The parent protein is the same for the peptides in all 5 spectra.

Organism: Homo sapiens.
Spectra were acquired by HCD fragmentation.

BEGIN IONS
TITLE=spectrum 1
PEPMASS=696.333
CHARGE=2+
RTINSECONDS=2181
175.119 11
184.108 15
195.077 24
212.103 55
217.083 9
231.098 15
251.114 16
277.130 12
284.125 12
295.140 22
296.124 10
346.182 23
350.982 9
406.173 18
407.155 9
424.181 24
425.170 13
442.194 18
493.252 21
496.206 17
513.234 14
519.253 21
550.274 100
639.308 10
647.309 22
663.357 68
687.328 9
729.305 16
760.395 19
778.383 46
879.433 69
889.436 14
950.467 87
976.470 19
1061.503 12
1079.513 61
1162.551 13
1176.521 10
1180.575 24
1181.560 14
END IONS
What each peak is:
175.119 y1 +R
346.182 y3 +GN
493.252 y4 +F
550.274 y5 +G
663.357 y6 +I
778.383 y7 +D
879.433 y8 +T
950.467 y9 +A
1079.513 y10 +E
639.308 y12 2+ +PT
212.103 b2 +NP
442.194 b4 +TE
513.234 b5 +A
729.305 b7 +TD
1061.503 y10-H2O
1162.551 y11-H2O
195.077 b2-NH3
295.140 b3-H2O
296.124 b3-NH3
424.181 b4-H2O
425.170 b4-NH3
496.206 b5-NH3
184.108 a2
687.328 p-H2O 2+
217.083 internal TD
231.098 internal TE
Candidates:
1. NPTEATDIGFGNR	0.99

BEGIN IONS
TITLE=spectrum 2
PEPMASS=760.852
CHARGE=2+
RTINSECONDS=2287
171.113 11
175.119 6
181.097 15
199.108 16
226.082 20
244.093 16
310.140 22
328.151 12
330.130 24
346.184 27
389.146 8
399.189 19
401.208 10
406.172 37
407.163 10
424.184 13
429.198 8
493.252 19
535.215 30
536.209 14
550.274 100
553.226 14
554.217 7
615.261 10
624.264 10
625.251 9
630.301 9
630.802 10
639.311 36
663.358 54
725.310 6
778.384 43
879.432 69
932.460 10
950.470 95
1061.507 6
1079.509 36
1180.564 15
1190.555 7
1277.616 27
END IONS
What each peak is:
175.119 y1 +R
346.184 y3 +GN
493.252 y4 +F
550.274 y5 +G
663.358 y6 +I
778.384 y7 +D
879.432 y8 +T
950.470 y9 +A
1079.509 y10 +E
1180.564 y11 +T
1277.616 y12 +P
639.311 y12 2+
244.093 b2 +EN
932.460 y9-H2O
1061.507 y10-H2O
630.301 y12-H2O 2+
630.802 y12-NH3 2+
226.082 b2-H2O
424.184 b4-H2O
553.226 b5-H2O
624.264 b6-H2O
625.251 b6-NH3
725.310 b7-H2O
171.113 internal IG
181.097 internal PT-H2O
199.108 internal PT
310.140 internal PTE-H2O
328.151 internal PTE
399.189 internal PTEA
615.261 internal PTEATD
Candidates:
1. ENPTEATDIGFGNR	0.99

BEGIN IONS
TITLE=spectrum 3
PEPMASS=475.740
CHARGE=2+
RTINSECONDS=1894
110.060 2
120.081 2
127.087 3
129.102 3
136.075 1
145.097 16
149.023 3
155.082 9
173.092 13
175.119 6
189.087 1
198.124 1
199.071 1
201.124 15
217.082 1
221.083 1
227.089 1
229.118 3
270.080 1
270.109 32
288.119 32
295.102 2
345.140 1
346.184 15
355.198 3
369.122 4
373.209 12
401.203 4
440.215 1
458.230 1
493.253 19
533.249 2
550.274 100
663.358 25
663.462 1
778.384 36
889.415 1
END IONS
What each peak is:
175.119 y1 +R
346.184 y3 +GN
493.253 y4 +F
550.274 y5 +G
663.358 y6 +I
778.384 y7 +D
440.215 y8 2+ +T
173.092 b2 +AT
288.119 b3 +D
401.203 b4 +I
533.249 y5-NH3
155.082 b2-H2O
270.109 b3-H2O
145.097 a2
373.209 a4
189.087 internal TD-CO
199.071 internal TD-H2O
201.124 internal DI-CO
217.082 internal TD
229.118 internal DI
120.081 imm. F
Candidates:
1. ATDIGFGNR	0.99

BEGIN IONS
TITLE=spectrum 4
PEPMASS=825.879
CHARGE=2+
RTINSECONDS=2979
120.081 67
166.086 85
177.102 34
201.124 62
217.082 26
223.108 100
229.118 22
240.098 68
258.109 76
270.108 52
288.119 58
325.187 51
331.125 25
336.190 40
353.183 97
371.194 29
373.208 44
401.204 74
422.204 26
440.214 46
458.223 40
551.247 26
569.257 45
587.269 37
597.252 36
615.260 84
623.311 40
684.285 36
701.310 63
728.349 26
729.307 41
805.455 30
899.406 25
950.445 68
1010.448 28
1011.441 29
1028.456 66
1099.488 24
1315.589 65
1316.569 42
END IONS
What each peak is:
166.086 y1 +F
223.108 y2 +G
336.190 y3 +I
623.311 y6 +ATD
950.445 y9 +PTE
258.109 b2 +EQ
371.194 b3 +I
458.223 b4 +S
587.269 b5 +E
701.310 b6 +N
899.406 b8 +PT
1028.456 b9 +E
1099.488 b10 +A
240.098 b2-H2O
353.183 b3-H2O
440.214 b4-H2O
569.257 b5-H2O
684.285 b6-NH3
1010.448 b9-H2O
1011.441 b9-NH3
201.124 internal IS
217.082 internal SE
229.118 internal DI
270.108 internal ATD-H2O
288.119 internal ATD
331.125 internal SEN
401.204 internal ATDI
615.260 internal PTEATD
120.081 imm. F
Candidates:
1. EQISENPTEATDIGF	0.99

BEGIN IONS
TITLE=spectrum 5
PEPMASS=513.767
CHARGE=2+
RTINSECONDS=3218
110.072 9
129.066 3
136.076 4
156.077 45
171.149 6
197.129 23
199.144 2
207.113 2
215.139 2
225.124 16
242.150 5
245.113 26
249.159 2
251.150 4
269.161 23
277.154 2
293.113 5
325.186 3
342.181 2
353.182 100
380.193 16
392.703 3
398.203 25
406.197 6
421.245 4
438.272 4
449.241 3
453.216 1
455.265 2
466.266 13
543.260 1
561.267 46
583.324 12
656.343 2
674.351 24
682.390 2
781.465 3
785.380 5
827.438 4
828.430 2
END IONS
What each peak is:
156.077 y1 +H
269.161 y2 +I
398.203 y3 +E
561.267 y4 +Y
674.351 y5 +L
225.124 b2 +(pyro)-QL
353.182 b3 +Q
466.266 b4 +L
251.150 y2-H2O
380.193 y3-H2O
543.260 y4-H2O
656.343 y5-H2O
785.380 y6-NH3
392.703 y6-H2O 2+
207.113 b2-H2O
449.241 b4-NH3
197.129 a2
325.186 a3
438.272 a4
242.150 internal LQ
249.159 internal LY-CO
277.154 internal LY
293.113 internal YE
406.197 internal LYE
110.072 imm. H
136.076 imm. Y
Candidates:
1. (pyro)-QLQLYEIH	0.99

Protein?
Tyrosine-protein phosphatase non-receptor type 12 (PTPN12, Q05209).

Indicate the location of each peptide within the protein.
QLQLYEIH (297-304), EQISENPTEATDIGF (748-762), ENPTEATDIGFGNR (752-765), NPTEATDIGFGNR (753-765), ATDIGFGNR (757-765).

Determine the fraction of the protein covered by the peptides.
Residue count: 26 covered of 780 total (3%).